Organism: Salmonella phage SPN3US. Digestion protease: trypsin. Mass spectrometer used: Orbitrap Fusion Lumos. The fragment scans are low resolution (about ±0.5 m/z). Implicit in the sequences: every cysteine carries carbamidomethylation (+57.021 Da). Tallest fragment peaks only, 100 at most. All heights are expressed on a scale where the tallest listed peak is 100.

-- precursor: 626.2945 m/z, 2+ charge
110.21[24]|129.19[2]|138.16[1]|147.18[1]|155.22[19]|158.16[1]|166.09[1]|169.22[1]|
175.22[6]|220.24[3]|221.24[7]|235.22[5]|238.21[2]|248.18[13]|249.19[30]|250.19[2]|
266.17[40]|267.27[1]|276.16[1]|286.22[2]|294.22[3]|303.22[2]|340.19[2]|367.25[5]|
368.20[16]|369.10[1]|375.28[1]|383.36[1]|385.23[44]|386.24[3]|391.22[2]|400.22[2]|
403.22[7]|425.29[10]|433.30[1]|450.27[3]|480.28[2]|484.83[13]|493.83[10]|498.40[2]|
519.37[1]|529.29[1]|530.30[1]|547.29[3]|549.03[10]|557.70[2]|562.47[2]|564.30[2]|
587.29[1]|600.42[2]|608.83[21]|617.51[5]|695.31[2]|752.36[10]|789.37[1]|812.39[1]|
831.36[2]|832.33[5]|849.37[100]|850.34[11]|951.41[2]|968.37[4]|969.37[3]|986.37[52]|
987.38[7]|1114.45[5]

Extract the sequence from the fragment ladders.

Neutral mass 1250.574 Da (precursor m/z 626.2945, 2+).

Here is the y series, read from the C-terminus and starting from water plus a proton (19.018):
y1 175.22: +156.20 = R
y ion 303.22: +128.00 = a mass that would fit K/Q, or A + G
y ion 450.27: +147.05 = F
y ion 564.30: +114.03 = N
y ion 695.31: +131.01 = M
y ion 752.36: +57.05 = G
y ion 849.37: +97.01 = P
y ion 986.37: +137.00 = H
y ion 1114.45: +128.08 = K/Q
Going from the last y ion to the whole peptide (MH+): 137.13 = H

We read the b series from the N-terminus, starting from a proton (1.007):
b2 266.17: +265.16 = a mass that would fit H + K/Q
b3 403.22: +137.05 = H

These singly charged ions give only part of the sequence: H(K/Q)HPGMNF(128.00 Da)R.

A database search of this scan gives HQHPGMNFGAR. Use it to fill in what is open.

GA weighs 128.059, for the gap of 128.00.
Total: 1250.573 Da calculated, 1250.574 Da from the precursor.

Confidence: almost certain, 99%
Fragment matches: 175.22 y1, 248.18 b2-H2O, 249.19 b2-NH3, 266.17 b2, 303.22 y3, 385.23 b3-H2O, 403.22 b3, 425.29 y8²⁺, 450.27 y4, 493.83 y9²⁺, 547.29 y5-NH3, 557.70 y10²⁺, 564.30 y5, 617.51 p-H2O²⁺, 695.31 y6, 752.36 y7, 832.33 y8-NH3, 849.37 y8, 850.34 y8 13C, 968.37 y9-H2O, 986.37 y9, 987.38 y9 13C, 1114.45 y10